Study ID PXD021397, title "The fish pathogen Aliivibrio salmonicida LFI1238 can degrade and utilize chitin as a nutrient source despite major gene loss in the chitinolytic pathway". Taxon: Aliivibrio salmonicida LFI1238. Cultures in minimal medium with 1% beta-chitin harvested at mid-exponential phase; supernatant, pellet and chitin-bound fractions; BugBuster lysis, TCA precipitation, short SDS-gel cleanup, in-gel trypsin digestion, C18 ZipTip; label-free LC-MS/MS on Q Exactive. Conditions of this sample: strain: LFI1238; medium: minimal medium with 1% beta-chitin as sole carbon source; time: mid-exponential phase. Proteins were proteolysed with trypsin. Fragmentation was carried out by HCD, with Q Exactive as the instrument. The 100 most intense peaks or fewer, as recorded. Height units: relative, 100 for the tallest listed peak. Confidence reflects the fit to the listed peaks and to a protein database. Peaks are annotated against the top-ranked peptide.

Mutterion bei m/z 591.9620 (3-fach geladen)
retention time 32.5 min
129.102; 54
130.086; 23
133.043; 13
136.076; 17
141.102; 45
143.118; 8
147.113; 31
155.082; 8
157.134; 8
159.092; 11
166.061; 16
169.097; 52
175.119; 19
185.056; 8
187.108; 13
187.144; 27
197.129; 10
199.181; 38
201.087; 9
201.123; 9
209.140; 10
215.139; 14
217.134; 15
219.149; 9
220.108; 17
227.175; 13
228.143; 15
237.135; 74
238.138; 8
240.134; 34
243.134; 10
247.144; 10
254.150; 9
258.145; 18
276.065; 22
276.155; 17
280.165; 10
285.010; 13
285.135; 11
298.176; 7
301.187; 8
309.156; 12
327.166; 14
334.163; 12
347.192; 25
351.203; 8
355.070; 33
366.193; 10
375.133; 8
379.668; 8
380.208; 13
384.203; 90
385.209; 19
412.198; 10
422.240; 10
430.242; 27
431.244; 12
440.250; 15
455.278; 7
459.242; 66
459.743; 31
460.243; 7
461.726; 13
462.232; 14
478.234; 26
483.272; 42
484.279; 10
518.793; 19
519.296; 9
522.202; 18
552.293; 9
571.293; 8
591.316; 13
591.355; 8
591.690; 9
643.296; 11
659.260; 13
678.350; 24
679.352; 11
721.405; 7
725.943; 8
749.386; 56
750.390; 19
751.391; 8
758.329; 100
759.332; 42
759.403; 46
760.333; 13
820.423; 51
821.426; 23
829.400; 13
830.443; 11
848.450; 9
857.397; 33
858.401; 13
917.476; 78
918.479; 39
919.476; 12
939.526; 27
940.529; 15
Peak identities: 129.10 = y1-18 | 130.09 = y1-17 | 133.04 = imm(C(cam)) | 141.10 = internal-PA-28 | 147.11 = y1 | 169.10 = internal-PA | 197.13 = internal-VP | 201.09 = internal-AE | 201.12 = internal-SL | 209.14 = a2 | 219.15 = internal-FV-28 | 237.14 = b2 | 238.14 = b2+i | 240.13 = internal-PAA | 247.14 = internal-FV | 258.15 = y2-18 | 276.07 = internal-C(cam)D | 276.16 = y2 | 285.14 = internal-HF | 327.17 = internal-PAAS | 347.19 = y3 | 366.19 = b3-18 | 375.13 = internal-VC(cam)D | 379.67 = b6^2 | 384.20 = b3 | 385.21 = b3+i | 440.25 = internal-PAASL | 455.28 = a4 | 459.24 = y9^2 | 459.74 = y9^2+i | 460.24 = y9^2+2i | 478.23 = y4 | 483.27 = b4 | 484.28 = b4+i | 522.20 = internal-FVC(cam)D | 571.29 = internal-PAASLM | 643.30 = b5 | 678.35 = y6 | 679.35 = y6+i | 749.39 = y7 | 750.39 = y7+i | 751.39 = y7+2i | 758.33 = b6 | 759.33 = b6+i | 760.33 = b6+2i | 820.42 = y8 | 821.43 = y8+i | 829.40 = a7 | 857.40 = b7 | 858.40 = b7+i | 917.48 = y9 | 918.48 = y9+i | 919.48 = y9+2i
Peptide: VHFVC(cam)DVPAASLMAEK
Estimated confidence: high
PTMs: carbamidomethylation on C5
Chemical formula: C78H124N20O23S2
Cleavages seen: 13 of 15
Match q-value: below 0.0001
Measured neutral mass: 1772.864 Da
Order not shown by the fragments: V1-H2, S11-L12